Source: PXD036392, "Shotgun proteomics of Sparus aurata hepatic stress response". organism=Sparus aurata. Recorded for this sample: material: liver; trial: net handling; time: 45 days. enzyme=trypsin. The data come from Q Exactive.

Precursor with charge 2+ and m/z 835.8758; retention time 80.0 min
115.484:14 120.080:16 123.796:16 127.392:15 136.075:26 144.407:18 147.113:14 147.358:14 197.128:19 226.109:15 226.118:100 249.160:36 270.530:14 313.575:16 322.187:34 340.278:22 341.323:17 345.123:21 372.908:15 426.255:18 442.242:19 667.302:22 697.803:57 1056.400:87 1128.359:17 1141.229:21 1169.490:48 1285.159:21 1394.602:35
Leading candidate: YIPQINC(cam)DESEFR
Estimated confidence: very likely, 90%
Error: -2.1 ppm
Explained intensity: 59%
Cleavages seen: 5 of 12
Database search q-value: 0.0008
Protein's organism: Sparus aurata
Precursor neutral mass: 1669.737 Da
Stretches of unproven order: Y1-I2, P3-Q4, N6-D8, E9-E11, F12-R13
Matched peaks: 226.118 -> internal PQ; 1056.400 -> y8; 697.803 -> y11 2+; 1169.490 -> y9; 249.160 -> a2; 1394.602 -> y11; 322.187 -> y2; 136.075 -> immonium Y; 667.302 -> y5; 120.080 -> immonium F